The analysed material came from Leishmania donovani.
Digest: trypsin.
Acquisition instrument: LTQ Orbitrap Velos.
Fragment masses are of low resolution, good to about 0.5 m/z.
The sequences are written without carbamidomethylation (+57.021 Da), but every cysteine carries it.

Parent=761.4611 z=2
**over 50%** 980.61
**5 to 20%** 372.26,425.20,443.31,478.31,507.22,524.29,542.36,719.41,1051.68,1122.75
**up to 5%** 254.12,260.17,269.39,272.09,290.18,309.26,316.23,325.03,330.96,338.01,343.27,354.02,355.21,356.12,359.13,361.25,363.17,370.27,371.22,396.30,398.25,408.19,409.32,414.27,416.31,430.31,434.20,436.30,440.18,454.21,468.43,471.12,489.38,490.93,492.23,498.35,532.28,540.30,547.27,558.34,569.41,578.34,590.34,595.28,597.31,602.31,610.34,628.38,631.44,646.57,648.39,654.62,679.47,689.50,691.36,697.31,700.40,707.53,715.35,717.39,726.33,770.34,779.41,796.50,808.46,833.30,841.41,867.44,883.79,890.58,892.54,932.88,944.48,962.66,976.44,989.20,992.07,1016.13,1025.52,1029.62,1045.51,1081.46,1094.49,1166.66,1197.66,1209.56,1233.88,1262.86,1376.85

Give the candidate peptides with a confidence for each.
VTAQAAPSPVAVAVLK
Probability: 0.99

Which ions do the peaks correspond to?
254.12 b3-H2O
272.09 b3
372.26 a4
430.31 y4
443.31 a5
454.21 b5-NH3
524.29 b6-H2O
542.36 b6
726.33 b8
796.50 y8
980.61 y10
1051.68 y11
1122.75 y12
1262.86 b14